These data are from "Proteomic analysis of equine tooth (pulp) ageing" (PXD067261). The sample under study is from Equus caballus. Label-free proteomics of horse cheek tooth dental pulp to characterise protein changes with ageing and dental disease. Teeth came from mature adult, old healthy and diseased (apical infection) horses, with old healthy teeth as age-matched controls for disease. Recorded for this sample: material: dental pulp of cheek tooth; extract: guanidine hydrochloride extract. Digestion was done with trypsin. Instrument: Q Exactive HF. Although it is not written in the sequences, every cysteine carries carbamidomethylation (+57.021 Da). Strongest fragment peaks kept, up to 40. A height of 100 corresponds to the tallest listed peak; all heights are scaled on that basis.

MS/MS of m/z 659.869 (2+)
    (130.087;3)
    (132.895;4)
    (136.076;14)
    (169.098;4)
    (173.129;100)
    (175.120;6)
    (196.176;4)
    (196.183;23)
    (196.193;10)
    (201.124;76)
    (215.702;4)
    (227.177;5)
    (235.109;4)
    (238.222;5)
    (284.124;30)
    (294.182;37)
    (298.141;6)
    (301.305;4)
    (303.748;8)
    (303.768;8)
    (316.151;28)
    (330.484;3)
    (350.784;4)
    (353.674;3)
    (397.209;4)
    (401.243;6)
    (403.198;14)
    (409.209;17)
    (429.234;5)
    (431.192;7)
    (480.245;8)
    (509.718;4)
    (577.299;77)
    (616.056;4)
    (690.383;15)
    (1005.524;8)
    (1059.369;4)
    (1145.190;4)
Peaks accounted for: [(130.087, "y(1)-17"), (169.098, "PA internal"), (173.129, "a(2)"), (201.124, "b(2)"), (227.177, "LL internal"), (284.124, "PAD internal"), (294.182, "y(2)"), (298.141, "LSD-18 internal"), (316.151, "LSD internal"), (397.209, "LPAD internal"), (401.243, "b(4)"), (409.209, "y(3)"), (429.234, "LLSD internal"), (431.192, "PADF internal"), (480.245, "y(4)"), (577.299, "y(5)"), (690.383, "y(6)"), (1005.524, "y(9)")]
Best hit: SLLSDLLPADFK
Confidence: high, 99%
Monoisotopic mass: 1317.7180 Da
Explained intensity: 77%
Bonds covered: 8 of 11
Cleavage: one end was not made by the enzyme
Residues whose order the peaks leave open: S1-L2, D5-L6, F11-K12